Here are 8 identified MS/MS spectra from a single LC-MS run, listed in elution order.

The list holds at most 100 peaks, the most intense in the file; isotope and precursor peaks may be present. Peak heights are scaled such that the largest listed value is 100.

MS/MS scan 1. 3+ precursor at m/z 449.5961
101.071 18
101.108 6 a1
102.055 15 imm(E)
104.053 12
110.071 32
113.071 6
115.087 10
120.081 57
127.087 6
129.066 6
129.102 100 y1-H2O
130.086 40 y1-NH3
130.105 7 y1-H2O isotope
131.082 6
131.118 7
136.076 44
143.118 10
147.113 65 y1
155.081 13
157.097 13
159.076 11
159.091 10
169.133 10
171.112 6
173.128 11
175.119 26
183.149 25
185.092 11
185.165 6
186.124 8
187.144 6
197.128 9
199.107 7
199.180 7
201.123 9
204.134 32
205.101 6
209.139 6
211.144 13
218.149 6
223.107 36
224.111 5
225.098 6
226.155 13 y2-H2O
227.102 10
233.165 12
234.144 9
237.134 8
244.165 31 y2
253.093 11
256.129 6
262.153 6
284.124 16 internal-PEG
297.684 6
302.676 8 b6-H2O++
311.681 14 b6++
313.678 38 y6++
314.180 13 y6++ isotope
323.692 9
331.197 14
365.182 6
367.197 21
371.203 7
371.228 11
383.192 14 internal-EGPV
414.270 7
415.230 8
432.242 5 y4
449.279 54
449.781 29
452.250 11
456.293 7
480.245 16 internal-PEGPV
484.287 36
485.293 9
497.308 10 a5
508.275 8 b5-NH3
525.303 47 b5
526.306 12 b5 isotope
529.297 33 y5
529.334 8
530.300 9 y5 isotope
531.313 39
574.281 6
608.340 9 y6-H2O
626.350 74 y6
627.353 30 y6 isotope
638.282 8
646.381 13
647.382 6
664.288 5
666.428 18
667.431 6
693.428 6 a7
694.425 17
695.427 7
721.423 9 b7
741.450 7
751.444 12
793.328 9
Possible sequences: {"KIPEGPVPPSTPK": 0.98}
Formula: C62H103N15O18
Calculated monoisotopic mass: 1345.7606 Da
Backbone bonds with an ion: 7 of 12

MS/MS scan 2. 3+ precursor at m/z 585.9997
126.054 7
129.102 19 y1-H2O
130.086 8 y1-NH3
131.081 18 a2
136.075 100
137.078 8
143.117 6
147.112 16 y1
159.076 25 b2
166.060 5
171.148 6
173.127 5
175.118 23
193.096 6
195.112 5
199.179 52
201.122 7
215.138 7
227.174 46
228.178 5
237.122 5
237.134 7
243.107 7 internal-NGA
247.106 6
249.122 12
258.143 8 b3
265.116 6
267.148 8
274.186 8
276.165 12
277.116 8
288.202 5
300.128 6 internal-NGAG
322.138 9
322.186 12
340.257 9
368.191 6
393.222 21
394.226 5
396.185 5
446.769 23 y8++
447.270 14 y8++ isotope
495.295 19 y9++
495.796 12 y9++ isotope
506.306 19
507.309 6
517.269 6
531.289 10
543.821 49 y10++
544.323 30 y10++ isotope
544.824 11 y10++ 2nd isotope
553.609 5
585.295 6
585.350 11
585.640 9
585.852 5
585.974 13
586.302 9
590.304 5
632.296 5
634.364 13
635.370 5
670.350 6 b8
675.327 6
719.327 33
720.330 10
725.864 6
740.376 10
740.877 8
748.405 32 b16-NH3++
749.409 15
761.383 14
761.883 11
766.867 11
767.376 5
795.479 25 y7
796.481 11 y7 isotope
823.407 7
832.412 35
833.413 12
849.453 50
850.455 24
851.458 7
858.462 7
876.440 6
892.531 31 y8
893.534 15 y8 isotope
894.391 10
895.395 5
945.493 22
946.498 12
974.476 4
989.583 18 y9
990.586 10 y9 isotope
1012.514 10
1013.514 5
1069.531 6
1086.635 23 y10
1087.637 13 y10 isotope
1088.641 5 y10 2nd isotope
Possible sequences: {"SAVNGAGLPPPPANLRPK": 0.99}
Formula: C78H130N24O22
Calculated monoisotopic mass: 1754.9792 Da
Backbone bonds with an ion: 7 of 17
Further peaks fit a co-eluting peptide: TGYTNQLAFR, 2+, precursor 585.80. Ions: y1 175.12, b3 322.14, y2 322.19, y3 393.22, y4 506.31, y5 634.36, y7 849.45, y8 1012.51, y9 1069.53

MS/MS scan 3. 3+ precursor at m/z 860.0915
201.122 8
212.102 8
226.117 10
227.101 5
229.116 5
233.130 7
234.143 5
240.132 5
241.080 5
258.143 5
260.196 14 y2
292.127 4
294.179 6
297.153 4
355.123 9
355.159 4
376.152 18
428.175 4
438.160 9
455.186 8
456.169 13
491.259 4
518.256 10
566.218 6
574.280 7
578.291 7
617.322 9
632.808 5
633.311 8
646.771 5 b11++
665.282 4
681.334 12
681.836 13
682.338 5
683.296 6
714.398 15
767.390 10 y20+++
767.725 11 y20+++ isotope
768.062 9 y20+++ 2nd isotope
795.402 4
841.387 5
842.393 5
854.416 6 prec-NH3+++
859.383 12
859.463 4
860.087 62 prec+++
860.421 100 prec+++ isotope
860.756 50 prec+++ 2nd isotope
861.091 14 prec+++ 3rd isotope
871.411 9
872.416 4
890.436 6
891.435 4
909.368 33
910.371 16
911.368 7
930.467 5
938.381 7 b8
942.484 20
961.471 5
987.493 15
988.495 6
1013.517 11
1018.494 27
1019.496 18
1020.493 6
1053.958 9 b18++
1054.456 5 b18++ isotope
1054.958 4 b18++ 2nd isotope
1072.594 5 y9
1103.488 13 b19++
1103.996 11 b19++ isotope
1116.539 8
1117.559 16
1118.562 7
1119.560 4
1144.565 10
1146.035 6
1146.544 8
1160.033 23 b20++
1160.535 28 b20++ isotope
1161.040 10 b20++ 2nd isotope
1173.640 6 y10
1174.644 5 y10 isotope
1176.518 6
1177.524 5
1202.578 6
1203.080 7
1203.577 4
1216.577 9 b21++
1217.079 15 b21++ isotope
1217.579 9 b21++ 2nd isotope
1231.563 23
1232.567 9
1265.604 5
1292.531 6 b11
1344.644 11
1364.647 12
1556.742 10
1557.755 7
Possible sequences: {"YDEGRETSPQELTEADREVLLK": 0.99}
Formula: C109H176N30O42
Calculated monoisotopic mass: 2577.2558 Da
Backbone bonds with an ion: 9 of 21
Further peaks fit a co-eluting peptide: VGTVGYMAPEVINNEK, 2+, precursor 860.94. Ions: b3 258.14, y5 617.32, y8 942.48, y9 1013.52, y10 1144.57, y12 1364.65

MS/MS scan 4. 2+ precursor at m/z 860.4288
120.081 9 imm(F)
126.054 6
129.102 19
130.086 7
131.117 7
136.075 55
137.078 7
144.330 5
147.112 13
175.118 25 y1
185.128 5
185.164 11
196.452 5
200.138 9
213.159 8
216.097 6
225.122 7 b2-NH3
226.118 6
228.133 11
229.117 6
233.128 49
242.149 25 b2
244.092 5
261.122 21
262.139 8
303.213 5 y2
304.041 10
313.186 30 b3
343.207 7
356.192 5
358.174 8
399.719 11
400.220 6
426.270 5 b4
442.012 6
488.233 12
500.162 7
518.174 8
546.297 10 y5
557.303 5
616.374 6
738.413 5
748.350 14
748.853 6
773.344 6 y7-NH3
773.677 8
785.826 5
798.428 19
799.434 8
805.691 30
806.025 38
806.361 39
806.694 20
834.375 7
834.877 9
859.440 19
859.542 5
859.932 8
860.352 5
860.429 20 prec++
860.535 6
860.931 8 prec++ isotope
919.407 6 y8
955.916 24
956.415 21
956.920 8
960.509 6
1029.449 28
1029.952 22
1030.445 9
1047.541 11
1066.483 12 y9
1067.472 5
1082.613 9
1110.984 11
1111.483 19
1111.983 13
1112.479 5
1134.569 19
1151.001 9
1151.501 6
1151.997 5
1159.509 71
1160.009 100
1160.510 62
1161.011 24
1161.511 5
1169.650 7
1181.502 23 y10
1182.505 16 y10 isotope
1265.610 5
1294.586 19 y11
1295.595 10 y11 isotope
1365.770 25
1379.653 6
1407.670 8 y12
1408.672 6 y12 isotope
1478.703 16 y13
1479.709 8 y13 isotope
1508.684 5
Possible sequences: {"LQALLDFEEDGGEKR": 0.99}
Formula: C74H118N20O27
Calculated monoisotopic mass: 1718.8475 Da
Backbone bonds with an ion: 9 of 14
Further peaks fit a co-eluting peptide: NIQPVSPIVTVTPAER, 2+, precursor 860.98. Ions: b2 228.13, b3 356.19, y10 1082.61, y11 1169.65, y13 1365.77

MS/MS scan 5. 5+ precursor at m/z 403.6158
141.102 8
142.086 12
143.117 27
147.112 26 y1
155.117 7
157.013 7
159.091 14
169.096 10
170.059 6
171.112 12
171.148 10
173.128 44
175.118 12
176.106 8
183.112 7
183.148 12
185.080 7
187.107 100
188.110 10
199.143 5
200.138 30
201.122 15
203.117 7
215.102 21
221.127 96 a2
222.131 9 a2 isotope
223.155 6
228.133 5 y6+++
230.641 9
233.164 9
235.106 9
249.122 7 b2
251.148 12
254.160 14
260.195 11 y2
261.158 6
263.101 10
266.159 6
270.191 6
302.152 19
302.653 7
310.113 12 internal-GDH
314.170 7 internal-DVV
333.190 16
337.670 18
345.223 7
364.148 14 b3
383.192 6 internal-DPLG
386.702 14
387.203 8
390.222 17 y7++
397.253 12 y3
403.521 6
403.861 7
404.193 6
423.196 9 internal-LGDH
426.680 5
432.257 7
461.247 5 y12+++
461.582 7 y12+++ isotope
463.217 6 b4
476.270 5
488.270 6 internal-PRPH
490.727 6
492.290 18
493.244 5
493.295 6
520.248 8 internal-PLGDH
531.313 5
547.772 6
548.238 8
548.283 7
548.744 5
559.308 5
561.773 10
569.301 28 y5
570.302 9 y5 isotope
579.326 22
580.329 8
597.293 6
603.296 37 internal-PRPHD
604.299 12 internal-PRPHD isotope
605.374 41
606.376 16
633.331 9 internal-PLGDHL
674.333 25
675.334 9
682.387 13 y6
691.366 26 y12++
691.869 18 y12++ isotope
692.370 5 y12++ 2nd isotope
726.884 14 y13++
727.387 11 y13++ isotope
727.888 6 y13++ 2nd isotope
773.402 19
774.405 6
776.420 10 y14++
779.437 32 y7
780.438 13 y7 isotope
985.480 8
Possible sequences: {"TFDVVAPRPHDPLGDHLK": 0.99}
Formula: C91H140N26O26
Calculated monoisotopic mass: 2013.0432 Da
Backbone bonds with an ion: 11 of 17

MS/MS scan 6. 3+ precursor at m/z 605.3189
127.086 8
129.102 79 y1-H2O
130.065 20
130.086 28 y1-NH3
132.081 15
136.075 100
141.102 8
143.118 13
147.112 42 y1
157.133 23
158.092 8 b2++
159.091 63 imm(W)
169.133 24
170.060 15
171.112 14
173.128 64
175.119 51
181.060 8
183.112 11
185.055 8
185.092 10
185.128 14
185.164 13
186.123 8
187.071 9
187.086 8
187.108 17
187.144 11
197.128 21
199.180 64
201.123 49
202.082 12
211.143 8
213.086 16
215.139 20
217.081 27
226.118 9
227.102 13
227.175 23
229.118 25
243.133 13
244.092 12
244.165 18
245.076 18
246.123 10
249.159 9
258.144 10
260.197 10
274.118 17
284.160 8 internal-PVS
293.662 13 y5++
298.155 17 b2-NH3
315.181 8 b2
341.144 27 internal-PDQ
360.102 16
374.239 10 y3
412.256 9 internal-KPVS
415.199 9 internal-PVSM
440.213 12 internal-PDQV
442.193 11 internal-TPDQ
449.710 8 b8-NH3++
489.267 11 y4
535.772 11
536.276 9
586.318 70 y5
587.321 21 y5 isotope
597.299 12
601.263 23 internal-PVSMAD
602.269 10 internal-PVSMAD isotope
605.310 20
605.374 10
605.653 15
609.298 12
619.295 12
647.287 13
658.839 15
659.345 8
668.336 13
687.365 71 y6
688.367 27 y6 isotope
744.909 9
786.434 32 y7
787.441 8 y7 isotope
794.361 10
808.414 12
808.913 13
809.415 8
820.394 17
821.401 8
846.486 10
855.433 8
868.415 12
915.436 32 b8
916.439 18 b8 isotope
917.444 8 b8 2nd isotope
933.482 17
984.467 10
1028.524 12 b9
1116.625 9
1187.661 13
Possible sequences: {"WKPVSMADLVTPDQVK": 0.90}
Formula: C82H132N20O24S
Calculated monoisotopic mass: 1812.9444 Da
Backbone bonds with an ion: 8 of 15

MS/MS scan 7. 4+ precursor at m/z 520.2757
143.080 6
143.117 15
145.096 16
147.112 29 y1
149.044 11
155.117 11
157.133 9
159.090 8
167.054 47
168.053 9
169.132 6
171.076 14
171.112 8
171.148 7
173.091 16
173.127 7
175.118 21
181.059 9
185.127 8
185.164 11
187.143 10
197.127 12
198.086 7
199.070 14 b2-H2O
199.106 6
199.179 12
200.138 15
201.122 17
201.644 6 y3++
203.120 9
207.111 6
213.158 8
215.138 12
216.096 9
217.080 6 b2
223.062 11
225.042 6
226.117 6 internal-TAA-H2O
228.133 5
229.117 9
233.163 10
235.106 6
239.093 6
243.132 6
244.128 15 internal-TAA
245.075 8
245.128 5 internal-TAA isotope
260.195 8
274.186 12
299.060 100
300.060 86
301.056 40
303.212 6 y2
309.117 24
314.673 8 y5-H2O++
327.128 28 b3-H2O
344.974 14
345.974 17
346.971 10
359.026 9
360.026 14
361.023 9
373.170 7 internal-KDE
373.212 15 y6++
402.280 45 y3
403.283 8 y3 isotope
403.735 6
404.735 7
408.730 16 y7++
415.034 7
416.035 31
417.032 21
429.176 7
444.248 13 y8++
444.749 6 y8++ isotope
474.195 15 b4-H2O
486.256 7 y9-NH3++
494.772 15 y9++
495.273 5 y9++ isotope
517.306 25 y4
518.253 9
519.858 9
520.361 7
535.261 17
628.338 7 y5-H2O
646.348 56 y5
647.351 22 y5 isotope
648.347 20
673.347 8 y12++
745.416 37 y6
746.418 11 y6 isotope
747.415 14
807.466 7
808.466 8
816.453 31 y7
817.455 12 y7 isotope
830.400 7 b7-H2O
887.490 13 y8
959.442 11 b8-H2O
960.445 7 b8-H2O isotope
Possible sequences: {"ESQFLKDELTAAVEDVRK": 0.99}
Formula: C90H148N24O32
Calculated monoisotopic mass: 2077.0691 Da
Backbone bonds with an ion: 11 of 17

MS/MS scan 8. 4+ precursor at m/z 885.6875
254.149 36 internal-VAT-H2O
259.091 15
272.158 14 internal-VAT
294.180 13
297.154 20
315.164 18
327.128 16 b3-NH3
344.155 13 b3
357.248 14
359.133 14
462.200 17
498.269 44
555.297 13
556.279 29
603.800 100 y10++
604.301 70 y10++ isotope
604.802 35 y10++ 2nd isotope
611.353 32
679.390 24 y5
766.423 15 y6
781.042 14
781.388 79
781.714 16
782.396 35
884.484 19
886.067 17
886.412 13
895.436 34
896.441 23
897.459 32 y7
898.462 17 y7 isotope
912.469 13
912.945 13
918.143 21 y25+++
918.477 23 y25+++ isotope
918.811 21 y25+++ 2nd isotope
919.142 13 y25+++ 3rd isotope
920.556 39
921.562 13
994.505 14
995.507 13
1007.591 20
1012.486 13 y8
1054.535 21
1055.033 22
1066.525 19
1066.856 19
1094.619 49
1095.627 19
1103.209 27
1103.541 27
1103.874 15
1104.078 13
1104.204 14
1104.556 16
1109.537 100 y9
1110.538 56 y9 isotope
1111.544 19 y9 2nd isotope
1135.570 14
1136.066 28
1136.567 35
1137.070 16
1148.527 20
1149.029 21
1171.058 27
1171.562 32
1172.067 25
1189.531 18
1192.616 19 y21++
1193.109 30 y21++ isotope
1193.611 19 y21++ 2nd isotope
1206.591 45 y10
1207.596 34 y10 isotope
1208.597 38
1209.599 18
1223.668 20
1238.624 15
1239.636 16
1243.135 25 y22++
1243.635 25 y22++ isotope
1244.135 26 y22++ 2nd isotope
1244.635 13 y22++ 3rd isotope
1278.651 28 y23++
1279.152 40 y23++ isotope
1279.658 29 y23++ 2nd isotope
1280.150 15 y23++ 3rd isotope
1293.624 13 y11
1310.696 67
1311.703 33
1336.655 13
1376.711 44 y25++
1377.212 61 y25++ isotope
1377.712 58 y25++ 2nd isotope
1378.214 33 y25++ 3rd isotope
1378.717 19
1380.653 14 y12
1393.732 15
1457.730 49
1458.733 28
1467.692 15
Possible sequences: {"SQQGEEEPVATSQLLRPHTASSPPDMSPFFLR": 0.99}
Formula: C154H239N43O51S
Calculated monoisotopic mass: 3538.7151 Da
Backbone bonds with an ion: 13 of 31
Further peaks fit a co-eluting peptide: DGWGDGGNAWGLMQVDVNPQGGGHTK, 3+, precursor 885.07. Ions: b3 359.13, y6 556.28, y8 781.39, y9 895.44, y10 994.51, y12 1208.60, y13 1336.66, y14 1467.69

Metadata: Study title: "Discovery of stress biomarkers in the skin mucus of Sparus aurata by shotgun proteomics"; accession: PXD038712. Species: Sparus aurata. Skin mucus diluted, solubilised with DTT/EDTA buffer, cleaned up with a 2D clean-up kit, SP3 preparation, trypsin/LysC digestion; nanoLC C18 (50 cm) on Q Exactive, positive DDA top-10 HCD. The proteins were cleaved with trypsin. Instrument = Q Exactive.